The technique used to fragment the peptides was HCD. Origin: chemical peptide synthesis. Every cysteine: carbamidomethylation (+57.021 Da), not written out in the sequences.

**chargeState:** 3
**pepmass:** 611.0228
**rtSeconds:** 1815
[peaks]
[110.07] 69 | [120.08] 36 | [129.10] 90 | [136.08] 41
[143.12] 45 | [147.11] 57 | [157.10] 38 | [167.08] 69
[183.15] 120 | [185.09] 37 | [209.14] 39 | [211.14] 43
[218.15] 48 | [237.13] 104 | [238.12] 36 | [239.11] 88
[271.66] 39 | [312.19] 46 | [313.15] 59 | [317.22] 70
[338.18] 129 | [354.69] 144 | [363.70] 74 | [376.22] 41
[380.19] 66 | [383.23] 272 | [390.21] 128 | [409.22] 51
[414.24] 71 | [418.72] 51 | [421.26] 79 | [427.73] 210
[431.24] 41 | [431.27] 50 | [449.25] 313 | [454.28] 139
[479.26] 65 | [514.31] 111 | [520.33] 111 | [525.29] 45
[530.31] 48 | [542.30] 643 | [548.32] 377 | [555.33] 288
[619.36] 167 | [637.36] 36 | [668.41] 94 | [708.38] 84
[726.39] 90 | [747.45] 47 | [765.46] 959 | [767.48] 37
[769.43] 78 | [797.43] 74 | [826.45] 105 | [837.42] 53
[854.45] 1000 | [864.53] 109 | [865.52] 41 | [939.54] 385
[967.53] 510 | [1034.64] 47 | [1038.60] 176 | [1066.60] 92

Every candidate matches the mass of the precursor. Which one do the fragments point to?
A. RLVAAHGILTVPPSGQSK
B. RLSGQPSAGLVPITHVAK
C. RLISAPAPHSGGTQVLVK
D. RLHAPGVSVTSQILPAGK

B: RLSGQPSAGLVPITHVAK. Matched b and y ions stand at 1 for A, 20 for B, 1 for C and 1 for D.

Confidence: near certain, 99%
Assignments: 110.07 immonium H, 129.10 y1-H2O, 147.11 y1, 157.10 PS-CO internal, 167.08 PS-H2O internal, 183.15 PI-CO internal, 185.09 PS internal, 209.14 HV-CO internal, 211.14 PI internal, 218.15 y2, 237.13 HV internal, 239.11 TH internal, 271.66 b5²⁺, 312.19 PIT internal, 313.15 QPS internal, 317.22 y3, 338.18 THV internal, 354.69 b7-H2O²⁺, 363.70 b7²⁺, 383.23 y7²⁺, 390.21 b8-H2O²⁺, 409.22 THVA internal, 414.24 b4, 418.72 b9-H2O²⁺, 427.73 b9²⁺, 449.25 PITH internal, 454.28 y4, 514.31 a5, 542.30 b5, 548.32 PITHV internal, 555.33 y5, 619.36 PITHVA internal, 668.41 y6, 708.38 b7-H2O, 726.39 b7, 747.45 y7-H2O, 765.46 y7, 769.43 a8, 797.43 b8, 826.45 a9, 837.42 b9-NH3, 854.45 b9, 864.53 y8, 939.54 a10, 967.53 b10, 1034.64 y10, 1038.60 a11, 1066.60 b11